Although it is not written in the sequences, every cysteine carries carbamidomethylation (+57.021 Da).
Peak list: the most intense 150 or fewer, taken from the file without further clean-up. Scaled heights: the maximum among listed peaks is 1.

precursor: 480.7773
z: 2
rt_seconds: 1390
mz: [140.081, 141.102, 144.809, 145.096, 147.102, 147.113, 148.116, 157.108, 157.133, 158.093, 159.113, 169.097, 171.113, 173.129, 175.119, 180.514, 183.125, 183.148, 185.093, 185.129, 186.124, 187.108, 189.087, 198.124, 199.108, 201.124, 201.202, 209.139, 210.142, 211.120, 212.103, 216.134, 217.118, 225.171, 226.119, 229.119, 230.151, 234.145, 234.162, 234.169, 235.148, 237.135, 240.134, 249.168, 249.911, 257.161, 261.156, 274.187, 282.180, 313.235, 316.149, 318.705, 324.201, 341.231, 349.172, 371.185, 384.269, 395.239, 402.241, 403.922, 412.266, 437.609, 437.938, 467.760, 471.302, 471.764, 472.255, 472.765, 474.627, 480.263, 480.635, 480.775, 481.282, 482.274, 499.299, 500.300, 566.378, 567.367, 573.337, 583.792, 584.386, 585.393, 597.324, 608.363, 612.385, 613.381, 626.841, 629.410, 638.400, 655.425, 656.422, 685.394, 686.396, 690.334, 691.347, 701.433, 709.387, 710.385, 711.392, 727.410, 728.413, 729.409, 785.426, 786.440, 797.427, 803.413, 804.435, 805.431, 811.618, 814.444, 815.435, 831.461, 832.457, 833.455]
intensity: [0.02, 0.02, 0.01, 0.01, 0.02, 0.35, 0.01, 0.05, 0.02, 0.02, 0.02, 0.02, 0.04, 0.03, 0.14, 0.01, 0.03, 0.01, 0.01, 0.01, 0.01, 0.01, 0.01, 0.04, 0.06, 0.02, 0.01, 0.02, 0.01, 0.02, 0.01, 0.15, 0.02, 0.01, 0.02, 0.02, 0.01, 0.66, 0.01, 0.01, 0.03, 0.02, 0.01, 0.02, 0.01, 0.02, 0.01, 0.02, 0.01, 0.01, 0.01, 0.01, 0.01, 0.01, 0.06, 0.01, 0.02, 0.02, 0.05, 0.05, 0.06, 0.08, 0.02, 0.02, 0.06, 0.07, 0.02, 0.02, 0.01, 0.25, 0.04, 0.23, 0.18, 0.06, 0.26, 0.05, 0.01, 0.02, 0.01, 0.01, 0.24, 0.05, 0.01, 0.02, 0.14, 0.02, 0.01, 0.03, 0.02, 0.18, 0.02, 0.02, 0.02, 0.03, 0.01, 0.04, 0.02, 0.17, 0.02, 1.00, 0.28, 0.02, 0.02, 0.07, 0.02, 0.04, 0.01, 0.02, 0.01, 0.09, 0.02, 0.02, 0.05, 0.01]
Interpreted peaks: 147.113: y1, 148.116: y1 isotope, 157.133: AL-CO internal, 173.129: SI-CO internal, 185.129: AL internal, 198.124: b4-NH3++, 201.124: SI internal, 211.120: b2-NH3, 216.134: y2-H2O, 217.118: y2-NH3, 229.119: ID internal, 234.145: y2, 235.148: y2 isotope, 313.235: a3, 316.149: SID internal, 324.201: b3-NH3, 341.231: b3, 349.172: y3, 384.269: a4, 395.239: b4-NH3, 412.266: b4, 471.302: a5, 480.775: parent++, 499.299: b5, 500.300: b5 isotope, 584.386: a6, 585.393: a6 isotope, 612.385: b6, 710.385: b7-NH3, 711.392: b7-NH3 isotope, 727.410: b7, 728.413: b7 isotope, 786.440: y8-H2O, 814.444: b8
Peptide: RALASIDSK - 99%
Modifications: none | Molecular formula: C40H73N13O14 | Calculated mass: 959.5400 Da | Mass error: +0.1 ppm | Share of listed intensity explained: 64% | Cleavages seen: 6 of 8 | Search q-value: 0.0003 | From protein: Vinculin (VCL, A0A9L0RX02) | Residues: 486-494 | Neutral mass: 959.540 Da | Order not shown by the fragments: R1-L3

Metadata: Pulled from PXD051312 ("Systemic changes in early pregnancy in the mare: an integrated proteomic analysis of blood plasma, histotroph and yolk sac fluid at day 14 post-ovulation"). The sample is from Equus caballus. The proteins were cleaved with trypsin. Fragmentation technique: HCD.